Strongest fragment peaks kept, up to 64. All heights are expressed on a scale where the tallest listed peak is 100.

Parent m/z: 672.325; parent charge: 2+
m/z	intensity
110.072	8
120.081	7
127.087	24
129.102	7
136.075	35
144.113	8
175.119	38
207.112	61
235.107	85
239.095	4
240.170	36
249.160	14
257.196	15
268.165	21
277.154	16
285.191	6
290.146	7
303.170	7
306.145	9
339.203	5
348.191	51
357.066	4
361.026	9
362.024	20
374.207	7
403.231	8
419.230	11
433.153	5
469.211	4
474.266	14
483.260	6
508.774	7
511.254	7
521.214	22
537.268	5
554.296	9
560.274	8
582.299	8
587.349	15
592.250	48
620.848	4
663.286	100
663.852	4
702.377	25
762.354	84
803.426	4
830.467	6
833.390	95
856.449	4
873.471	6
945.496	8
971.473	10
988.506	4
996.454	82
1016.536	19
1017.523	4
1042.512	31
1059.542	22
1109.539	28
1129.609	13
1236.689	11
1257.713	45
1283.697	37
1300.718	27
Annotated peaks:
* 136.075 = imm. Y
* 175.119 = y1+
* 207.112 = a2+
* 235.107 = b2+
* 249.160 = int. YL-CO
* 277.154 = int. YL
* 290.146 = y2+
* 348.191 = b3+
* 433.153 = y3-NH3+
* 483.260 = a4+
* 511.254 = b4+
* 521.214 = y4+
* 592.250 = y5+
* 663.286 = y6+
* 762.354 = y7+
* 833.390 = y8+
* 996.454 = y9+
* 1109.539 = y10+
Proposed peptide: AYLYAVAAAC(cam)DR
Conf.: very high
Mods: carbamidomethylation on C10
Calculated monoisotopic mass: 1342.6340 Da
Matched intensity: 58%
Bonds covered: 9 of 11
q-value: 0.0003
Order not shown by the fragments: A1-Y2, A9-C10

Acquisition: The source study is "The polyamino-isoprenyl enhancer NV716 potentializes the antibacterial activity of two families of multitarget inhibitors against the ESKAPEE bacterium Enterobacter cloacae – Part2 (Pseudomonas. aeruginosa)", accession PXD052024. Derived from Pseudomonas aeruginosa BWHPSA046. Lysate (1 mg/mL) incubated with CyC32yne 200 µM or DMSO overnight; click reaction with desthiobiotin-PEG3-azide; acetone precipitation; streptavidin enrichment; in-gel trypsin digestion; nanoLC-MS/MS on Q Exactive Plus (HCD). Experimental condition: strain: PAO1; material: total cell lysate; extract: streptavidin enrichment of desthiobiotin-clicked proteins. Proteins were cut into peptides with trypsin. Acquisition was done on Q Exactive Plus. Charge deconvolution was applied to those fragments whose charge was readable.